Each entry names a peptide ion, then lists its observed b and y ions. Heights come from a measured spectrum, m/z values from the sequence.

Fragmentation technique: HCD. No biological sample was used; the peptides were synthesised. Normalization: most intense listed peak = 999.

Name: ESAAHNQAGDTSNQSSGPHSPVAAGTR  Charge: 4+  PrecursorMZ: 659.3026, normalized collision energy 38
175.1190 228 y1
217.0819 117 b2
276.1666 31 y2
288.1190 22 b3
333.1881 153 y3
336.1954 43 y7^2
369.6619 35 b7^2
404.2252 150 y4
448.2408 44 y9^2
475.2623 295 y5
496.2150 86 b5
496.7672 97 y10^2
525.2780 117 y11^2
568.7940 144 y12^2
574.3307 58 y6
609.2856 284 y19^3
610.2579 144 b6
612.3100 324 y13^2
671.3835 999 y7
676.3393 86 y14^2
733.3608 286 y15^2
738.3165 100 b7
758.4155 547 y8
776.8768 158 y16^2
809.3536 74 b8
827.4006 81 y17^2
866.3751 34 b9
895.4744 132 y9
913.4248 30 y19^2
948.9434 30 y20^2
981.4020 69 b10
992.5272 144 y10
1049.5487 160 y11
1136.5807 122 y12
1223.6127 102 y13

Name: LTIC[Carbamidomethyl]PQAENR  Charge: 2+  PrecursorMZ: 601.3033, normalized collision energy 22
175.1190 11 y1
215.1390 173 b2
289.1619 39 y2
328.2231 32 b3
357.6801 59 y6^2
418.2045 36 y3
437.6954 275 y7^2
488.2537 253 b4
489.2416 84 y4
494.2375 430 y8^2
544.7613 109 y9^2
585.3065 3 b5
617.3002 22 y5
713.3651 14 b6
714.3529 999 y6
784.4022 14 b7
874.3836 457 y7
913.4448 15 b8
987.4677 190 y8
1088.5153 23 y9

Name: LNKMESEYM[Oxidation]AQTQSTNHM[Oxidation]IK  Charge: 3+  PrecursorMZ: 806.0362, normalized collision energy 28
147.1128 110 y1
228.1343 186 b2
407.2323 201 y3
487.2697 173 b4
759.3818 242 y6
792.8609 198 y13^2
846.4138 564 y7
900.8982 161 y15^2
965.4195 220 y16^2
974.4724 390 y8
1030.9397 999 y17^2
1075.5200 577 y9
1094.9872 218 y18^2
1213.5228 153 b10

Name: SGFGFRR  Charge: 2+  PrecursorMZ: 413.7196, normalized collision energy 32
145.0608 398 b2
175.1190 999 y1
268.1586 200 y4^2
292.1292 110 b3
331.2201 32 y2
341.6928 476 y5^2
349.1506 97 b4
370.2036 571 y6^2
478.2885 39 y3
496.2191 35 b5
535.3099 272 y4
652.3202 202 b6
682.3784 68 y5
739.3998 42 y6

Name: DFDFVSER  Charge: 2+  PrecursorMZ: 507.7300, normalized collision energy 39
175.1190 616 y1
263.1026 725 b2
304.1616 91 y2
378.1296 315 b3
391.1936 623 y3
490.2620 649 y4
525.1980 5 b4
637.3304 968 y5
752.3574 999 y6

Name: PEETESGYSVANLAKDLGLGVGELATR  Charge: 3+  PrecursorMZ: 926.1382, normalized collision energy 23
175.1190 113 y1
227.1026 955 b2
276.1666 189 y2
347.2037 112 y3
356.1452 622 b3
457.1929 262 b4
458.2665 57 y9^2
460.2878 118 y4
586.2355 466 b5
589.3304 117 y5
646.3519 740 y6
664.8802 136 y13^2
673.2675 235 b6
700.3988 150 y14^2
730.2890 68 b7
745.4203 253 y7
756.9409 64 y15^2
802.4418 999 y8
813.9623 150 y16^2
846.3916 355 b16^2
849.4809 317 y17^2
893.3523 144 b8
899.0151 208 y18^2
902.9336 391 b17^2
915.5258 247 y9
931.4443 165 b18^2
942.5311 328 y19^2
972.5472 694 y10
987.9864 294 b19^2
1016.4971 177 b20^2
1024.0627 139 y20^2
1052.5735 519 y21^2
1066.0314 300 b21^2
1085.6313 119 y11
1094.5420 97 b22^2
1096.0895 754 y22^2
1159.0634 77 b23^2
1160.6108 321 y23^2
1200.6583 190 y12
1211.1346 570 y24^2
1215.6053 89 b24^2
1251.1239 67 b25^2
1275.6559 631 y25^2
1328.7533 97 y13
1340.1772 130 y26^2